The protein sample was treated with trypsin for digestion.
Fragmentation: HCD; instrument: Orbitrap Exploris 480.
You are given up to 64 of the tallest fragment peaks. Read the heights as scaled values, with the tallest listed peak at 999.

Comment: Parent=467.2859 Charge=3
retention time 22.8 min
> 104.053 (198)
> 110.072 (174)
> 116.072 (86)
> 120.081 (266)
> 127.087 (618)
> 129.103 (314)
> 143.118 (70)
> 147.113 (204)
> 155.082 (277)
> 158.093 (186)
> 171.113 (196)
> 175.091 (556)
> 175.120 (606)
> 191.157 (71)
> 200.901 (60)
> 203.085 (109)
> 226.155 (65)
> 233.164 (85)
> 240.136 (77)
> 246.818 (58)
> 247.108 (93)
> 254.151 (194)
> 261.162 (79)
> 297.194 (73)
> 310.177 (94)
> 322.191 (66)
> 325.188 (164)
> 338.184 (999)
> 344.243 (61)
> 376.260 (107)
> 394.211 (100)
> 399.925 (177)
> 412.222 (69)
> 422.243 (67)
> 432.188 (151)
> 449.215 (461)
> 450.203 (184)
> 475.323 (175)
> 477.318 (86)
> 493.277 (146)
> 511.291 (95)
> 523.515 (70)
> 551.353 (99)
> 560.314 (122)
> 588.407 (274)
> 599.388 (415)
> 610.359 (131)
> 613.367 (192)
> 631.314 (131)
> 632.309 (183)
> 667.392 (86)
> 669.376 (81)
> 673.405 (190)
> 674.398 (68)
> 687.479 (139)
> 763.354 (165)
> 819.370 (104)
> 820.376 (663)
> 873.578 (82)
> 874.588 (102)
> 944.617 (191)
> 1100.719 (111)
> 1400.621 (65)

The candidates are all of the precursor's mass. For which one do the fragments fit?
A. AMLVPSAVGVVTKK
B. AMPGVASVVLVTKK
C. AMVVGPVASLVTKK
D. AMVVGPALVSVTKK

Answer B: AMPGVASVVLVTKK.

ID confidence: secure, 99%
Ion assignments: {"147.113": "y1", "376.260": "y3", "475.323": "y4", "588.407": "y5", "687.479": "y6", "344.243": "y6++", "873.578": "y8", "944.617": "y9", "1100.719": "y11", "599.388": "y12++", "399.925": "y12+++", "203.085": "b2", "129.103": "y1-H2O", "175.091": "a2", "254.151": "internal PGV", "325.188": "internal PGVA", "412.222": "internal PGVAS", "511.291": "internal PGVASV", "104.053": "M immonium"}